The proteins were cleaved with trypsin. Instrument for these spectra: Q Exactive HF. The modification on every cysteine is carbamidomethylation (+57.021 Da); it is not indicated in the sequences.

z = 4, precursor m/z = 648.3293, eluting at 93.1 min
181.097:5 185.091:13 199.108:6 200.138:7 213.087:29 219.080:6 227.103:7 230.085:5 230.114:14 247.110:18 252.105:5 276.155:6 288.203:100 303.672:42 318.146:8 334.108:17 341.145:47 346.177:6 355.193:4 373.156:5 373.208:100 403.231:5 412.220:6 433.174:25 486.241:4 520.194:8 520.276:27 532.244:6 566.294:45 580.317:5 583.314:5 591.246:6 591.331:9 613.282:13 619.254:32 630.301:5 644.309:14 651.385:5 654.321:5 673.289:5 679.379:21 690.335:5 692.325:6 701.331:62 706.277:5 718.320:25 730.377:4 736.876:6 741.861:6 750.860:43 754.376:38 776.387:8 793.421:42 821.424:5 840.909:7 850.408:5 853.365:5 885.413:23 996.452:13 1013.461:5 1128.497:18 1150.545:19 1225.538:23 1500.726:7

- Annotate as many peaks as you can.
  {"y2 +IR": 288.20, "y3 +D": 403.23, "y4 +Y": 566.29, "y5 +I": 679.38, "y6 +N": 793.42, "b5": 583.31, "b6 +F": 730.38, "b10": 1150.55, "b11^2 +H": 644.31, "b12^2 +N": 701.33, "b13 +V": 1500.73, "b13^2": 750.86, "y6-NH3": 776.39, "b12-H2O^2": 692.33, "b13-H2O^2": 741.86, "b15-H2O^2": 840.91, "internal NVPT": 412.22}

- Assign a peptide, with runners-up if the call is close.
  RPDLTFGTFDHNVPTVNIYDIR - near certain, 99%

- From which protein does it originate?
  3-isopropylmalate dehydratase large subunit (leuC, Q8DTG4), residues 54 to 75.

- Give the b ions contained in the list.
  b5, b6, b10, b11, b12 and b13.

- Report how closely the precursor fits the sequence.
  The m/z should be 648.3317 in theory, so the error is -3.7 ppm.